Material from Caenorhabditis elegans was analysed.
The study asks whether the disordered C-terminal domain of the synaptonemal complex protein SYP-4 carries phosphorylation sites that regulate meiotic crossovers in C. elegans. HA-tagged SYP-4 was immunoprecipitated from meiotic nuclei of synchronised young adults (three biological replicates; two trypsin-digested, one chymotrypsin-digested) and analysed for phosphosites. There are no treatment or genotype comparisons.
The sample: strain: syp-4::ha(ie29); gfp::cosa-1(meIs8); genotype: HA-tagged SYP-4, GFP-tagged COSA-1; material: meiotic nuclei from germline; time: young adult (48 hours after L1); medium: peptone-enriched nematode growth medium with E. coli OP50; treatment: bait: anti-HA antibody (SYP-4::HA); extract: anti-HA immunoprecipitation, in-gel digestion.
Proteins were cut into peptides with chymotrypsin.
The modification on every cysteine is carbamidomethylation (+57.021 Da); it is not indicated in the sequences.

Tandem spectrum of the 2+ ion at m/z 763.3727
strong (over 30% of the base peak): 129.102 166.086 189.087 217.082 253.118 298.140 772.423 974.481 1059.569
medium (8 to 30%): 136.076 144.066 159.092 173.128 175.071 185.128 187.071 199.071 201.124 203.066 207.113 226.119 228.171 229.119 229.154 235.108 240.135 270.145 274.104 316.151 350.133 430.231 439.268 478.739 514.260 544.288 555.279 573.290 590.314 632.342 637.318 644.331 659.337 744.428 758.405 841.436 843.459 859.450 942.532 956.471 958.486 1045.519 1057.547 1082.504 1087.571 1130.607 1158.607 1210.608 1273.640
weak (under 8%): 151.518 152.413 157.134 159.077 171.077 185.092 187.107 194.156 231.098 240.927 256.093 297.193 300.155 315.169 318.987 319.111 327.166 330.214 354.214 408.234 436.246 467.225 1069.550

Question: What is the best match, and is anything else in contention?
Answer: DTVKEKASDIADSF
Assignment confidence: 99%
Lower-ranked matches: none

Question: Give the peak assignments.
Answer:
* 974.481 = b9
* 253.118 = y2
* 166.086 = y1
* 217.082 = b2
* 298.140 = b3-H2O
* 1059.569 = a10
* 189.087 = a2
* 772.423 = b7
* 573.290 = b5
* 203.066 = internal SD
* 201.124 = internal TV
* 1130.607 = a11
* 555.279 = b5-H2O
* 199.071 = b2-H2O
* 274.104 = internal ASD
* 859.450 = b8
* 1087.571 = b10
* 956.471 = b9-H2O
* 1158.607 = b11
* 228.171 = internal VK
* 637.318 = b12++
* 235.108 = y2-H2O
* 175.071 = internal SD-CO
* 478.739 = b9-H2O++
* 187.071 = internal AD
* 1082.504 = y10
* 229.119 = internal DI
* 316.151 = b3
* 544.288 = b10++
* 1210.608 = y11
* 1273.640 = b12
* 350.133 = y3-H2O
* 744.428 = a7
* 173.128 = internal TV-CO
* 185.128 = internal IA
* 430.231 = b8++
* 841.436 = b8-H2O
* 1069.550 = b10-H2O
* 256.093 = internal ASD-H2O
* 300.155 = internal DIA
* 159.077 = internal AS
* 157.134 = internal IA-CO

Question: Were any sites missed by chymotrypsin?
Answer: No.

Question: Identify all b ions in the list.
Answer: b2, b3, b5, b7, b8, b9, b10, b11 and b12.

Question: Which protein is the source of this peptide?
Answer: Plant Late Embryo Abundant (LEA) related (lea-1, H2FLL1), residues 545 to 558.

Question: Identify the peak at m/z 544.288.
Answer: m/z 544.288 is assigned as b10++, that is, the first 10 residues (DTVKEKASDI), charge 2+.